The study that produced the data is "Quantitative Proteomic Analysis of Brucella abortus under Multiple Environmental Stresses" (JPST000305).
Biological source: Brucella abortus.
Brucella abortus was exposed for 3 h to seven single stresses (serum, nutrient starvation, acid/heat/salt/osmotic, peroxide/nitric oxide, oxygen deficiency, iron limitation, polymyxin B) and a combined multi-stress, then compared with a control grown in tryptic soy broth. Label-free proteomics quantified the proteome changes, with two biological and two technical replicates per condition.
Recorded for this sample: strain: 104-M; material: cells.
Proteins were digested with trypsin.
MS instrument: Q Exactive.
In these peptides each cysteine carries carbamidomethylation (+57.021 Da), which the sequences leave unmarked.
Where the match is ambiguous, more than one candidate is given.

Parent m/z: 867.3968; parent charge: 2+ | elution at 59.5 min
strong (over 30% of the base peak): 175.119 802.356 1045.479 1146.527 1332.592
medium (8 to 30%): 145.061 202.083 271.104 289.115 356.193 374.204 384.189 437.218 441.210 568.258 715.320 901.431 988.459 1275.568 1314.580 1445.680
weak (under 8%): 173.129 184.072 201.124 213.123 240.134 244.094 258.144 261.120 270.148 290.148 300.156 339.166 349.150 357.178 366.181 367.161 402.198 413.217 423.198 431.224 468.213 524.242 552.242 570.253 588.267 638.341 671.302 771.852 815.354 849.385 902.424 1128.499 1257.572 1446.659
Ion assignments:
* 175.12 = y1 +R
* 290.15 = y2 +D
* 437.22 = y3 +F
* 568.26 = y4 +M
* 715.32 = y5 +F
* 802.36 = y6 +S
* 901.43 = y7 +V
* 988.46 = y8 +S
* 1045.48 = y9 +G
* 1146.53 = y10 +T
* 1275.57 = y11 +E
* 1332.59 = y12 +G
* 1445.68 = y13 +L
* 145.06 = b2 +SG
* 202.08 = b3 +G
* 289.12 = b4 +S
* 402.20 = b5 +L
* 588.27 = b7 +GE
* 1257.57 = y11-H2O
* 1314.58 = y12-H2O
* 184.07 = b3-H2O
* 271.10 = b4-H2O
* 384.19 = b5-H2O
* 441.21 = b6-H2O
* 570.25 = b7-H2O
* 671.30 = b8-H2O
* 815.35 = b10-H2O
* 261.12 = a4
* 374.20 = a5
* 173.13 = int SL-CO
* 201.12 = int SL
* 240.13 = int GSL-H2O
* 258.14 = int GSL
* 300.16 = int LGE
Putative peptide: SGGSLGETGSVSFMFDR 0.99
PTMs: none | Elemental formula: C73H112N20O27S | Monoisotopic mass: 1732.7726 Da | Precursor mass error: +3.7 ppm | Share of listed intensity explained: 89% | Source protein: Probable transcriptional regulatory protein BruAb1_1702 (BruAb1_1702, Q57BG3) | Residues: 119-135 | Precursor neutral mass: 1732.779 Da | Order taken from the database: S1-G2